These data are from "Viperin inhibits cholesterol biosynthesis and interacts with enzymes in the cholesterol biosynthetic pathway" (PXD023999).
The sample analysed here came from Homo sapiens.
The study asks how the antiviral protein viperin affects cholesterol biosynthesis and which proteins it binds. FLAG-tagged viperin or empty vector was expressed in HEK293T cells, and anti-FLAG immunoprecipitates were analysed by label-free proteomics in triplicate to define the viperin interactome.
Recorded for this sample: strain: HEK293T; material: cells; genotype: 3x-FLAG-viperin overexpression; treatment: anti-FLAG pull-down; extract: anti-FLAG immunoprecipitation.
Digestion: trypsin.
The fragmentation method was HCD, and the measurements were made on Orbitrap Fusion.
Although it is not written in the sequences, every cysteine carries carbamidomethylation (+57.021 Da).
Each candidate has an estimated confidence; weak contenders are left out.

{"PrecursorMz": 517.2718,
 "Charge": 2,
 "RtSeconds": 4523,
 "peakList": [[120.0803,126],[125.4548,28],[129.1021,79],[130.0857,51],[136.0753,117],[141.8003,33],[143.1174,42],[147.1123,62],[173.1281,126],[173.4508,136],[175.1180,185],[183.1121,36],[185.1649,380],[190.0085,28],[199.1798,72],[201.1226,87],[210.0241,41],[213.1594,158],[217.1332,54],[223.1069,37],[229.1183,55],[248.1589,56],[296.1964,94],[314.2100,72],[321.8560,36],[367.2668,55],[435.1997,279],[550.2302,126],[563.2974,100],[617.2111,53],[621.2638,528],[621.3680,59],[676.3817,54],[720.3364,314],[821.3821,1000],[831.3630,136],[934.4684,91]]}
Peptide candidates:
- VLTVADMER, probability 99%
Modifications: none
Elemental formula: C43H76N12O15S
Organism: Homo sapiens
Observed mass: 1032.529 Da
Ions assigned: 821.38 (y7); 621.26 (y5); 185.16 (a2); 720.34 (y6); 435.20 (y3); 175.12 (y1); 213.16 (b2); 173.13 (int TV-CO); 550.23 (y4); 296.20 (b3-H2O); 934.47 (y8); 201.12 (int TV); 314.21 (b3); 183.11 (int TV-H2O)